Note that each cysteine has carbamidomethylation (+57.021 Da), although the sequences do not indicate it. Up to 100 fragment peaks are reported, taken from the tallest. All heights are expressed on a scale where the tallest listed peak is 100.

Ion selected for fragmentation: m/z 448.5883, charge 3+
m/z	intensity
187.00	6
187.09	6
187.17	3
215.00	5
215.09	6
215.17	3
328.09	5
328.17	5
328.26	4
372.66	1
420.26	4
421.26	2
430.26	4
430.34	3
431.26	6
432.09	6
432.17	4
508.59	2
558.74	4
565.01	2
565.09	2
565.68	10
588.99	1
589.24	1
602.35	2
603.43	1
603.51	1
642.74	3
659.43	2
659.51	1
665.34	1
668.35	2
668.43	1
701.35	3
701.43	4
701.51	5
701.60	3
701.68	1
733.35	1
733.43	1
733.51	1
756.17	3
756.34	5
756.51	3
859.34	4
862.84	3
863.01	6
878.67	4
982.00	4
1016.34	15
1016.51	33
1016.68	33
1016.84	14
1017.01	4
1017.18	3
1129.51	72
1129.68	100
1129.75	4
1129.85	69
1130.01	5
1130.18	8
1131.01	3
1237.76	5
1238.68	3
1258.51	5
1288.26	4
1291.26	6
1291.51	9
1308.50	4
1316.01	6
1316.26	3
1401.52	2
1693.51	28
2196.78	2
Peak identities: 659.43 (y5); 756.34 (y6); 1016.68 (y8); 1129.68 (y9); 565.68 (y9^2+); 215.09 (b2); 328.17 (b3); 187.00 (a2)
Candidates, best first:
1) DVLLFPQMKPR: 80%
2) something unlisted: 20%
Observed mass: 1342.743 Da

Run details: Species in the dataset: Mycoplasmoides genitalium G37 and Mycoplasma mycoides subsp. capri str. GM12. Sample details: strain: JCVI-Syn3A; material: membrane-enriched cell fraction; genotype: synthetic minimal genome; medium: SP4 medium with 3 mg/mL maltose; time: stationary phase; extract: trypsin/Lys-C digest, C18 cleanup. The proteins were cleaved with trypsin. Data were collected on LTQ Orbitrap Velos Pro. Fragment tolerance: 0.5 m/z.